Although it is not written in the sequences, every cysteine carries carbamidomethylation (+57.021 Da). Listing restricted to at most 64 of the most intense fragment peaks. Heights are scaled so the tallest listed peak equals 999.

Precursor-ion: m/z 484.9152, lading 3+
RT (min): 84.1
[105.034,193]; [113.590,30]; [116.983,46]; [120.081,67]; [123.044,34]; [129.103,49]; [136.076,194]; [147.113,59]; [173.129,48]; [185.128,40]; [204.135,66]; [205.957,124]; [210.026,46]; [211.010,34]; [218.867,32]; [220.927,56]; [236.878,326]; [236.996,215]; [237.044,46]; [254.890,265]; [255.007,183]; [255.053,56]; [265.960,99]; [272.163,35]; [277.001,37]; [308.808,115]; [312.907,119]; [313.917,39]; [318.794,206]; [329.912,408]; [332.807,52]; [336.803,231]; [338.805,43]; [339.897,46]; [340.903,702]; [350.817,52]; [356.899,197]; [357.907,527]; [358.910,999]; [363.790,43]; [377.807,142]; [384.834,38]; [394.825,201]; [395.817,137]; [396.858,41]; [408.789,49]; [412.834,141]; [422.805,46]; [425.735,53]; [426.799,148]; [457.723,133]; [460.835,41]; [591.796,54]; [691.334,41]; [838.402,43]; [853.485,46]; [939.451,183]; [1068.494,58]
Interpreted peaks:
147.11  y1 +K
204.14  y2 +G
691.33  y6
838.40  y7 +F
939.45  y8 +T
1068.49  y9 +E
272.16  b3 +LSA
129.10  y1-18
173.13  a2
120.08  imm(F)
Sequences that fit:
1. LSALETFTDRDGK (90%)
Explained intensity: 8%
Bonds covered: 7 of 12
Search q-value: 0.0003
Protein: Major vault protein (Tc00.1047053507641.160, Q4DYQ9)
Organism: Trypanosoma cruzi
Observed mass: 1451.724 Da
Order taken from the database: L1-A3, T8-D11

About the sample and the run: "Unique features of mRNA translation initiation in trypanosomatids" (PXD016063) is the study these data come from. The study's record names Leishmania tarentolae and Trypanosoma cruzi strain CL Brener. The proteins underwent trypsin digestion. Note that the instrument was Q Exactive.